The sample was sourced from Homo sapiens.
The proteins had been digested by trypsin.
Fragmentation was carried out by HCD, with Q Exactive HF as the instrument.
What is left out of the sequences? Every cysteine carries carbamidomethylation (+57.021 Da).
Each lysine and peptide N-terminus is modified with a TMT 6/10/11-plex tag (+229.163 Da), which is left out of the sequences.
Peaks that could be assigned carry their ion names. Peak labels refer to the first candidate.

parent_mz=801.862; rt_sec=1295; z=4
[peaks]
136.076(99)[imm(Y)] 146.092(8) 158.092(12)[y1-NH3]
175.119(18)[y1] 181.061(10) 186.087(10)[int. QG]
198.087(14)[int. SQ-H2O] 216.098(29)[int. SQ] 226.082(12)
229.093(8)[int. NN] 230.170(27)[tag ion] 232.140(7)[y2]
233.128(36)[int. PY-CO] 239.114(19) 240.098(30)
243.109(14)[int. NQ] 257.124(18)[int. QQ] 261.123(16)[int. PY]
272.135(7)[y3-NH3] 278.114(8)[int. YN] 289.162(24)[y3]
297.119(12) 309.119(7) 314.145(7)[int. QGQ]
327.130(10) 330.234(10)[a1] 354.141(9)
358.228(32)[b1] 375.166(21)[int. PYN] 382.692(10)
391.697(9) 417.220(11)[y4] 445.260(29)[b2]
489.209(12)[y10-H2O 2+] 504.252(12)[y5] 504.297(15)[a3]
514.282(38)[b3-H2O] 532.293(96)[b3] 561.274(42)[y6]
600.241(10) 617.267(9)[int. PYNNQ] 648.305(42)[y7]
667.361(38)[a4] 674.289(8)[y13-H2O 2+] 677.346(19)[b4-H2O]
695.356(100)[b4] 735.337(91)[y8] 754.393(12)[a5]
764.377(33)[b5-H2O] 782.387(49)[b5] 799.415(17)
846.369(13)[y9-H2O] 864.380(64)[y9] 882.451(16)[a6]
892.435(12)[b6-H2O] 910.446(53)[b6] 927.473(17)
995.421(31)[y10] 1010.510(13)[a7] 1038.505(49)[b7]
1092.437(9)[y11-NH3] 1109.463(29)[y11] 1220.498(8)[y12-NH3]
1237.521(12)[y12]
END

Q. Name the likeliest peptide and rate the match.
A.
1. QSSYSQQPYNNQGQQQNMESSGSQGGR, confident

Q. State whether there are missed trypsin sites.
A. It has none.